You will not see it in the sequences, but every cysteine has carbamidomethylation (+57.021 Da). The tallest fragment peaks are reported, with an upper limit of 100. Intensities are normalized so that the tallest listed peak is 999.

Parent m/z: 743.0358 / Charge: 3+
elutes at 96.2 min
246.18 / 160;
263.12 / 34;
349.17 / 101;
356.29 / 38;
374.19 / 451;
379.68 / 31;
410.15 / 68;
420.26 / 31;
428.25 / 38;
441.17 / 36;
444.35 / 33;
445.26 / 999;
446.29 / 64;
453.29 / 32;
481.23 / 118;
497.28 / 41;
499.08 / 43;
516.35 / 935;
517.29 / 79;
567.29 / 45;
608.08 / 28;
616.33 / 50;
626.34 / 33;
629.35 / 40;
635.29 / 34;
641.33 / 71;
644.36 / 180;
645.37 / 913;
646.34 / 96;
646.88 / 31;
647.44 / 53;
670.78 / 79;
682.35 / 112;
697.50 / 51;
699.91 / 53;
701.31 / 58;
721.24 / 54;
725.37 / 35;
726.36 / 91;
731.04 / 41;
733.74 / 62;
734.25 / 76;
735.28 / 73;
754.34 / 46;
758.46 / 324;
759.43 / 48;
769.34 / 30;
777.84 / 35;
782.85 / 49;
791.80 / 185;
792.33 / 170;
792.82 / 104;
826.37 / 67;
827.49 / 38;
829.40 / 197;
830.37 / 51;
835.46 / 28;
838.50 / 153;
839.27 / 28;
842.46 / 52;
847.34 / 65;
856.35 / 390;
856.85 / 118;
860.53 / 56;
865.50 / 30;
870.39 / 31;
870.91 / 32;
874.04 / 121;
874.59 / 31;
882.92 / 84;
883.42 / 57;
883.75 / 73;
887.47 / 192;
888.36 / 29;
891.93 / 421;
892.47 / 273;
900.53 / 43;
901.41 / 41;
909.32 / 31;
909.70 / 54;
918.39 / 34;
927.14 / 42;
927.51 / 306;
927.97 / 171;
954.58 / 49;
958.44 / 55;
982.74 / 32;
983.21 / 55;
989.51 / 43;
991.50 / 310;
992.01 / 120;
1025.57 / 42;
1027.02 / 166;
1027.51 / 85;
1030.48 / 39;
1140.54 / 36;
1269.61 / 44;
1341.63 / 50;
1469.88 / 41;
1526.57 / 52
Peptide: FDFAYGKPLTEAELEAAQAR (near certain, 99%)
Mods: none
Molecular formula: C101H151N25O32
Mass error: -4.5 ppm
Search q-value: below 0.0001
Protein: Alanine--tRNA ligase (AB1Y20_018732, A0AB34JSZ8)
Organism: Prymnesium parvum
Order taken from the database: F1-D2, P8-T10
Fragment ions: 246.18: y2; 263.12: b2; 374.19: y3; 410.15: b3; 428.25: y4-NH3; 445.26: y4; 446.29: y4 isotope; 481.23: b4; 516.35: y5; 517.29: y5 isotope; 635.29: b11++; 644.36: b5; 645.37: y6; 646.34: y6 isotope; 699.91: y13++; 701.31: b6; 726.36: b13-H2O++; 758.46: y7; 759.43: y7 isotope; 791.80: b14++; 829.40: b7; 830.37: b7 isotope; 856.35: b15++; 874.04: y16++; 882.92: b16-H2O++; 887.47: y8; 888.36: y8 isotope; 891.93: b16++; 927.51: b17++; 958.44: y9; 991.50: b18++; 1027.02: b19++; 1140.54: b10; 1269.61: b11

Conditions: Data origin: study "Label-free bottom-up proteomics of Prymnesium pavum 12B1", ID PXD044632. The sample was obtained from Prymnesium parvum. The sample was digested using trypsin. Precursors were fragmented using CID; instrument: Orbitrap Fusion. Fragments were measured at unit resolution, so match them within 0.5 m/z.